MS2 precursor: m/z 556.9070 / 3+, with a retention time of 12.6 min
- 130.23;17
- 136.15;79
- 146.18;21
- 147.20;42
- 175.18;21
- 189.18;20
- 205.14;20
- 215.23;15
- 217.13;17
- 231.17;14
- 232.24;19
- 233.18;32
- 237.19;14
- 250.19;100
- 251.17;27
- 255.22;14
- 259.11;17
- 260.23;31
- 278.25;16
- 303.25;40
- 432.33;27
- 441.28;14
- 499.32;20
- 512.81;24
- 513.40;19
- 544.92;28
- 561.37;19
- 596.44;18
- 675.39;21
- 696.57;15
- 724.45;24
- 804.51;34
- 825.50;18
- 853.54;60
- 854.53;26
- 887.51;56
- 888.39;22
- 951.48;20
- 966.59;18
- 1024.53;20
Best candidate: NYGFVHM(ox)ENEEAGR
Chance of being right: 0.99
Monoisotopic mass: 1667.6998 Da
Error: -0.4 ppm
Intensity explained: 45%
Bonds covered: 10 of 13
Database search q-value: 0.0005
Protein: RNA-binding protein lark isoform X1 (LOC551446, A0A7M7SRP1)
Observed mass: 1667.699 Da
Order not fixed by the main ion series: N1-Y2, G3-V5
Fragment ions:
136.15  Y immonium
175.18  y1
215.23  y2-NH3
232.24  y2
250.19  a2
260.23  b2-H2O
278.25  b2
303.25  y3
432.33  y4
544.92  y9^2+
561.37  y5
675.39  y6
696.57  y12^2+
804.51  y7
951.48  y8

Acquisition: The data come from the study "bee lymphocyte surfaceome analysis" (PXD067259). Sample: Apis mellifera. Sample conditions: material: hemocytes; extract: cell-surface tryptic shaving peptides. Protease for the digest: trypsin. These are HCD spectra acquired on Orbitrap Exploris 240. Fragment tolerance: 0.5 m/z.